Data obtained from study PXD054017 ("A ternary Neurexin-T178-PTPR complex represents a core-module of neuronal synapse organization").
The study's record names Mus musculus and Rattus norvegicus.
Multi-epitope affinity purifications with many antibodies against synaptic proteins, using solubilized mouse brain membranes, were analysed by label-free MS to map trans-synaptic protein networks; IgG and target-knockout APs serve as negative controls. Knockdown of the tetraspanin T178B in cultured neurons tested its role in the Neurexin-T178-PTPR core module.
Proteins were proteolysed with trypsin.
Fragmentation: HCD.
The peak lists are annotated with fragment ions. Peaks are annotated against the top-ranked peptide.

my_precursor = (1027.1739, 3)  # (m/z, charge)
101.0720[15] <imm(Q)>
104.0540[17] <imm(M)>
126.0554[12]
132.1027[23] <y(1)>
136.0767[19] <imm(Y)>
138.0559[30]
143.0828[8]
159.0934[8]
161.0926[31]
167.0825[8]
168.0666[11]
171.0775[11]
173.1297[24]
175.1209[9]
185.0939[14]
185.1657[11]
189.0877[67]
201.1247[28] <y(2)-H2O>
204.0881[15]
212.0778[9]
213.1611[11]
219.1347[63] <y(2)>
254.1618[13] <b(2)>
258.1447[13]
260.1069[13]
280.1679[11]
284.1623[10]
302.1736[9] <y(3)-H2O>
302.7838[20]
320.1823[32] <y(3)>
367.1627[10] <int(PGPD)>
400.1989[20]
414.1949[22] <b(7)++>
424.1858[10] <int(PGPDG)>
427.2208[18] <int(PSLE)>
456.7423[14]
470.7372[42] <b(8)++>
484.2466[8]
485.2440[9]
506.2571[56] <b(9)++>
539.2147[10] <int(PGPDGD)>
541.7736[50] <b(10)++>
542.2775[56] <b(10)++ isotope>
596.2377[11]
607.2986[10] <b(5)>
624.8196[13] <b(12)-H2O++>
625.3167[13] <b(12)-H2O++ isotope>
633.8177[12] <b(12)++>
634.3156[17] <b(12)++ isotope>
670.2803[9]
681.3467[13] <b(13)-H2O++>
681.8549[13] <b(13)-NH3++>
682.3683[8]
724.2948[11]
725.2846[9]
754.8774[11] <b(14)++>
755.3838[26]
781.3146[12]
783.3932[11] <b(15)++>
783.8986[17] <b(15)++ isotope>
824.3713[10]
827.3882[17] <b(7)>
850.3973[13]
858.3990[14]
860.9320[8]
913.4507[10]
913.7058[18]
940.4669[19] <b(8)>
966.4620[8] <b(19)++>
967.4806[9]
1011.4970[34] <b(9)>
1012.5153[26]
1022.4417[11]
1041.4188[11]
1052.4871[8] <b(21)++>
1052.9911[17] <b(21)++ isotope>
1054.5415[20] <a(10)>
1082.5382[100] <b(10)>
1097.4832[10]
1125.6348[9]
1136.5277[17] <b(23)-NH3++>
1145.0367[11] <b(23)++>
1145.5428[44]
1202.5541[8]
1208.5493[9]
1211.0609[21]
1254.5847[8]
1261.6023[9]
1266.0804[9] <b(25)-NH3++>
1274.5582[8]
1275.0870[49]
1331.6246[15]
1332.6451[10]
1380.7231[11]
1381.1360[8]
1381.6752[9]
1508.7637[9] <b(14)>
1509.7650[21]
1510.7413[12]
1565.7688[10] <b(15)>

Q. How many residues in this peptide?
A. Residues: 30.

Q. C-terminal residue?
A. L/I = leucine or isoleucine.

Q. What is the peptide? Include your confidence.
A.
1. RPSHEGYLAAPSLEGPGPDGDGQMQLVTSL, probability 0.99

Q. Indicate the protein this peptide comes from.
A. Adhesion G protein-coupled receptor L1 (Adgrl1, Q80TR1, Mus musculus), residues 1437 to 1466 (shared; other genes: 1).